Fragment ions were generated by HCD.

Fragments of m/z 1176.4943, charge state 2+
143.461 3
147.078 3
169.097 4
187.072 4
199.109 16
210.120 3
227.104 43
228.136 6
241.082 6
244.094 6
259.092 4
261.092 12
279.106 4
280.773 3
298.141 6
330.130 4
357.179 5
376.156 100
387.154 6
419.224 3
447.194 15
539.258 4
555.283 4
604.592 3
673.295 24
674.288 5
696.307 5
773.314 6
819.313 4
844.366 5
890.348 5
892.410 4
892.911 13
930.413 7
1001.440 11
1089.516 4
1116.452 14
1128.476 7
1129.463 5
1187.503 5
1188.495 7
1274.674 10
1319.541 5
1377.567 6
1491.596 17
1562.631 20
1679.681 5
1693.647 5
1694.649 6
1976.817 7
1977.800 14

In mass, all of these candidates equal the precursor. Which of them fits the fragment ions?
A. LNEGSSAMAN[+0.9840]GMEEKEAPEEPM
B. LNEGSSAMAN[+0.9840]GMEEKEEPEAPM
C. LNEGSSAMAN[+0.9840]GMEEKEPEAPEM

The answer is C, LNEGSSAMAN[+0.9840]GMEEKEPEAPEM.

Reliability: confident
Fragment matches:
279.106,y2
376.156,y3
447.194,y4
673.295,y6
930.413,y8
1188.495,y10
1319.541,y11
1491.596,y13
1562.631,y14
1693.647,y15
228.136,b2
357.179,b3
1679.681,b16
1976.817,b19
261.092,y2-H2O
1977.800,y19-H2O
210.120,b2-H2O
773.314,b8-NH3
844.366,b9-NH3
169.097,int(AP)
187.072,int(EG)
199.109,int(EP-CO)
227.104,int(EP)
241.082,int(EE-H2O)
244.094,int(NE)
259.092,int(EE)
298.141,int(PEA)
1694.649,y15 isotope